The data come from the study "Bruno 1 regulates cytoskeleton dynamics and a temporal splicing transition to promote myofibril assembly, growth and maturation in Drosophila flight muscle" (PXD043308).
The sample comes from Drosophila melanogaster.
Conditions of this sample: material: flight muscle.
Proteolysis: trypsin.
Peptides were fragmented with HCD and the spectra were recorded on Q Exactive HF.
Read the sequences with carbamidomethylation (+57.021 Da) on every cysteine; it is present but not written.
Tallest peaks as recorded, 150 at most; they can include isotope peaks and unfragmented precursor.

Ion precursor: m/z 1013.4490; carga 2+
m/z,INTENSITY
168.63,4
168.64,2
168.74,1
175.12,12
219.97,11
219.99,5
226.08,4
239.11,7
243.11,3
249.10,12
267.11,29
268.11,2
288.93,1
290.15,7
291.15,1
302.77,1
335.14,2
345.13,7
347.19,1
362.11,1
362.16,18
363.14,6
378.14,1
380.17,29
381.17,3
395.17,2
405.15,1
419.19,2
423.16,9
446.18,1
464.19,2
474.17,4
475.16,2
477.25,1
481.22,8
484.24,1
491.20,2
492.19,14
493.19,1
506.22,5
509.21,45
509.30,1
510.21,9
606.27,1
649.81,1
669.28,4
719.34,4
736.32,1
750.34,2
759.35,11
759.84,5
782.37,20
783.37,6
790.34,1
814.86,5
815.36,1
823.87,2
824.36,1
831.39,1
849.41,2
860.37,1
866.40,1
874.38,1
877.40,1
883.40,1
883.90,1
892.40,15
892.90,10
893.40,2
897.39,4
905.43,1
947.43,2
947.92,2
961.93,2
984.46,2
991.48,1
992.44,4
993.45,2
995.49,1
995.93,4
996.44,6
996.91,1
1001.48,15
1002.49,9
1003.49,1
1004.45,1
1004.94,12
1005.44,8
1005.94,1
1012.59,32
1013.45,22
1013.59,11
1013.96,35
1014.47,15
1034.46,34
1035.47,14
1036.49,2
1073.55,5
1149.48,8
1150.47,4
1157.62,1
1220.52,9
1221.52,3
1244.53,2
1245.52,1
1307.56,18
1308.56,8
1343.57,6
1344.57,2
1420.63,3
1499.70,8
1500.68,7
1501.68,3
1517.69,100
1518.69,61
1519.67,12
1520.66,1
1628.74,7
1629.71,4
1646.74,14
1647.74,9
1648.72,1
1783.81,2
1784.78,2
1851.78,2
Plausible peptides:
- NQHEPISADHDLYSEDR [firm]
Mods: none
Molecular formula: C84H124N26O33
Share of listed intensity explained: 74%
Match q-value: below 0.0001
Fragment annotation:
175.12  y1
290.15  y2
419.19  y3
506.22  y4
669.28  y5
782.37  y6
897.39  y7
1034.46  y8
1149.48  y9
1220.52  y10
1307.56  y11
1420.63  y12
1517.69  y13
759.35  y13 2+
1646.74  y14
823.87  y14 2+
1783.81  y15
892.40  y15 2+
243.11  b2
380.17  b3
509.21  b4
606.27  b5
719.34  b6
877.40  b8
992.44  b9
1244.53  b11
1851.78  b16
1499.70  y13-H2O
1500.68  y13-NH3
750.34  y13-H2O 2+
1628.74  y14-H2O
1629.71  y14-NH3
814.86  y14-H2O 2+
883.40  y15-H2O 2+
947.43  y16-H2O 2+
947.92  y16-NH3 2+
226.08  b2-NH3
362.16  b3-H2O
363.14  b3-NH3
491.20  b4-H2O
492.19  b4-NH3
860.37  b15-NH3 2+
481.22  a4
1004.45  p-H2O 2+
1004.94  p-NH3 2+
1013.45  p 2+
239.11  int HE-CO
249.10  int HE-H2O
267.11  int HE
395.17  int QHE
484.24  int PISAD
268.11  int HE M+1
291.15  y2 M+1
381.17  b3 M+1
493.19  b4-NH3 M+1
510.21  b4 M+1
759.84  y13 2+ M+1
783.37  y6 M+1
883.90  y15-H2O 2+ M+1
892.90  y15 2+ M+1
893.40  y15 2+ M+2
1005.44  p-NH3 2+ M+1
1005.94  p-NH3 2+ M+2
1035.47  y8 M+1
1150.47  y9 M+1
1221.52  y10 M+1
1308.56  y11 M+1
1501.68  y13-NH3 M+1
1518.69  y13 M+1
1647.74  y14 M+1